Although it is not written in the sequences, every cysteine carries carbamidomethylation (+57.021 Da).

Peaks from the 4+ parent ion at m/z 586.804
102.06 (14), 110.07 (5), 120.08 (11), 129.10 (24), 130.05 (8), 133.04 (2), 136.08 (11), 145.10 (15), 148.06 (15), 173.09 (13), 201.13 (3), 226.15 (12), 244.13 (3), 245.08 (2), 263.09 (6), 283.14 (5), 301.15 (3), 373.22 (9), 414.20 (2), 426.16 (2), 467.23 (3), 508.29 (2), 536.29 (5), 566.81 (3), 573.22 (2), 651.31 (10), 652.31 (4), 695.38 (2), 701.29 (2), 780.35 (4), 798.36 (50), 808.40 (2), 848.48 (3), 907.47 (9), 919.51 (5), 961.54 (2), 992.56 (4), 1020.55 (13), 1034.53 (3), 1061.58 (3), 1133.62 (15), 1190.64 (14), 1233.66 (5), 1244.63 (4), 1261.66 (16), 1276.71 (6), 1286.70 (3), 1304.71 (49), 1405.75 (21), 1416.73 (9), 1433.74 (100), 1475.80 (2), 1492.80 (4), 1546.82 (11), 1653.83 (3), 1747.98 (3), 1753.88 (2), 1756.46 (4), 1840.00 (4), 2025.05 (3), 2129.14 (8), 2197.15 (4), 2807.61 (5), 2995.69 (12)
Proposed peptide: TAAGVDHRVILGNELPKFYDE
Confidence: 99%
PTMs: none
Formula: C105H162N28O33
Calculated monoisotopic mass: 2343.1859 Da
Share of listed intensity explained: 64%
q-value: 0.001
Taxon: Homo sapiens
Fragment annotation:
102.06 14 E immonium
110.07 5 H immonium
120.08 11 F immonium
129.10 24 ?
130.05 8 y1-H2O
133.04 2 ?
136.08 11 Y immonium
145.10 15 a2
148.06 15 y1
173.09 13 b2
201.13 3 ?
226.15 12 int PK
244.13 3 b3
245.08 2 y2-H2O
263.09 6 y2
283.14 5 b4-H2O
301.15 3 b4
373.22 9 int PKF
414.20 2 int LGNE
426.16 2 ?
467.23 3 ?
508.29 2 ?
536.29 5 int PKFY
566.81 3 ?
573.22 2 y4
651.31 10 int PKFYD
652.31 4 b7
695.38 2 ?
701.29 2 ?
780.35 4 y6-H2O
798.36 50 y6
808.40 2 b8
848.48 3 ?
907.47 9 b9
919.51 5 ?
961.54 2 ?
992.56 4 a10
1020.55 13 b10
1034.53 3 ?
1061.58 3 ?
1133.62 15 ?
1190.64 14 ?
1233.66 5 ?
1244.63 4 ?
1261.66 16 ?
1276.71 6 ?
1286.70 3 b13-H2O
1304.71 49 ?
1405.75 21 a14
1416.73 9 b14-NH3
1433.74 100 b14
1475.80 2 ?
1492.80 4 ?
1546.82 11 b15
1653.83 3 ?
1747.98 3 ?
1753.88 2 ?
1756.46 4 ?
1840.00 4 ?
2025.05 3 ?
2129.14 8 ?
2197.15 4 b20
2807.61 5 ?
2995.69 12 ?

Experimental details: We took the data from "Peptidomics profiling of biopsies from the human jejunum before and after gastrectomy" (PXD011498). The sample was taken from Homo sapiens. The sample: material: jejunum biopsy tissue; extract: peptides, guanidine HCl homogenate, acetonitrile precipitation, HLB solid phase extraction, reduced and alkylated. Proteolytic digestion was not part of the sample preparation. Note that the instrument was Q Exactive.